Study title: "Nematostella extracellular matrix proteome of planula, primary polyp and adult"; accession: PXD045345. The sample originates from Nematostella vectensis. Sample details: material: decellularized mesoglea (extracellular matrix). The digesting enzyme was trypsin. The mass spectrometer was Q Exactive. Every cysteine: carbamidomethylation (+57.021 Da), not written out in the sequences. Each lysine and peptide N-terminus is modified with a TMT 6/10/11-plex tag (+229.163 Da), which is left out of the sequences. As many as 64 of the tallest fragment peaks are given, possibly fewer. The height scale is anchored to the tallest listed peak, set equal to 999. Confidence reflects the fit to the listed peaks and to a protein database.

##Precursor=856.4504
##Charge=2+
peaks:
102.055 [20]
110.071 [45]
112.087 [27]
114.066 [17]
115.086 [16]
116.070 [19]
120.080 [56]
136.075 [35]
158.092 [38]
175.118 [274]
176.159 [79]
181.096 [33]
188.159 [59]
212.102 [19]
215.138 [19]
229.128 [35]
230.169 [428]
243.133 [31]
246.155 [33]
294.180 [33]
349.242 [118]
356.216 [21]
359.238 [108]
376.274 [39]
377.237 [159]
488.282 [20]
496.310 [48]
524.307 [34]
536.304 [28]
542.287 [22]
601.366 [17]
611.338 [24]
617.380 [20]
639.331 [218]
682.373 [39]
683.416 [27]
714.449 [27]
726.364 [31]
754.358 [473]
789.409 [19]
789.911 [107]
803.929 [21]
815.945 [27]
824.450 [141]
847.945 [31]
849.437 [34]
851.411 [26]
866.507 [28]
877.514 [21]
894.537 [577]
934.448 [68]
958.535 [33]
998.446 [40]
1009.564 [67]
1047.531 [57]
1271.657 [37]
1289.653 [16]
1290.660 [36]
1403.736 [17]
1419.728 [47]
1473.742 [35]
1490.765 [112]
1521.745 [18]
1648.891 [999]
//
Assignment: FFDDPM(ox)LLELAR 99%
Elemental formula: C76[13C]4H123N16[15N]O22S | Precursor error: +0.5 ppm | Bond coverage: 11 of 11 | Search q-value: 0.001 | Protein match: 116 kDa U5 small nuclear ribonucleoprotein component (NEMVEDRAFT_v1g189775, A7SGZ8) | Location: 955-966
Fragment assignments: y8-64 = 894.537, b4 = 754.358, tag ion = 230.169, y1 = 175.118, b3 = 639.331, b1 = 377.237, precursor-64^2 = 824.450, a1 = 349.242, y3 = 359.238, b6-64 = 934.448, y9-64 = 1009.564, b7-64 = 1047.531, imm F = 120.080, a2 = 496.310, b6 = 998.446, y1-17 = 158.092, y11-64 = 1271.657, y2-17 = 229.128, b2 = 524.307, y8 = 958.535, y2 = 246.155, a4 = 726.364, y6 = 714.449, imm R-17 = 112.087, b5 = 851.411, a3 = 611.338, internal-LLE = 356.216, imm E = 102.055, y4 = 488.282, y5 = 601.366, b9-64 = 1289.653